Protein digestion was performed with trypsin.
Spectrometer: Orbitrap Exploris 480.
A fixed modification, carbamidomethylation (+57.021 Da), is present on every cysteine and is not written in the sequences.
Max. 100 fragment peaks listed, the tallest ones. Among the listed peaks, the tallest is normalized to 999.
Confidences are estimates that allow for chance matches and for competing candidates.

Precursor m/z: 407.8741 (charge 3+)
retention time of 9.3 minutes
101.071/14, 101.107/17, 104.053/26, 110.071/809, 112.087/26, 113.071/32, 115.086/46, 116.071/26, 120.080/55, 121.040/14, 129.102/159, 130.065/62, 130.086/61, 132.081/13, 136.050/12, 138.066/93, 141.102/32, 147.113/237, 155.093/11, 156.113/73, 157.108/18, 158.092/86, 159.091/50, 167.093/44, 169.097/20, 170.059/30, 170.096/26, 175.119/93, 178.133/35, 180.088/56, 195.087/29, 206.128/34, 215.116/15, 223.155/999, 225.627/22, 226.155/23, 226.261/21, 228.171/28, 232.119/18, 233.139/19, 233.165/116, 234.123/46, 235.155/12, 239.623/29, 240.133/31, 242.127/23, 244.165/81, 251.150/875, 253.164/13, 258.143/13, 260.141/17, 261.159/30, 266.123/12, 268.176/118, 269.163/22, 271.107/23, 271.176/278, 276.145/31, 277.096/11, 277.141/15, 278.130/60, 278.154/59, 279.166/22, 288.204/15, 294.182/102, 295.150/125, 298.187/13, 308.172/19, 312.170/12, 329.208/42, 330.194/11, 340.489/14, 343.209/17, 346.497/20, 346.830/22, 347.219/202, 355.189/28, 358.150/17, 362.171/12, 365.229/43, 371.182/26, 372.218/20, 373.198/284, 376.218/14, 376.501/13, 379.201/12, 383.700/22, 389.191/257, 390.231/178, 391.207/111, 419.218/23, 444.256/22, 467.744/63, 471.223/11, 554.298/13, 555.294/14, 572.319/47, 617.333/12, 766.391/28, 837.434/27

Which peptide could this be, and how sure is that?
* WTPAGHQTPAR - almost certain, 99%

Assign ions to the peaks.
101.071  imm Q
110.071  imm H
112.087  imm R-NH3
157.108  y1-H2O
158.092  y1-NH3
159.091  imm W
175.119  y1
260.141  a2
343.209  y3
355.189  y6^2+
383.700  y7^2+
419.218  y8^2+
444.256  y4
467.744  y9^2+
554.298  y5-H2O
555.294  y5-NH3
572.319  y5
766.391  y7
837.434  y8

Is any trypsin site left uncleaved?
There are none.

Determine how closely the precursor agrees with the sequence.
Calculated m/z 407.8756 implies an error of -3.7 ppm.

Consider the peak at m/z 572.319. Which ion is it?
Ion y5 is the peak at m/z 572.319: the last 5 residues (QTPAR), charge 1+.

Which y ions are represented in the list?
y1, y3, y4, y5, y6, y7, y8 and y9.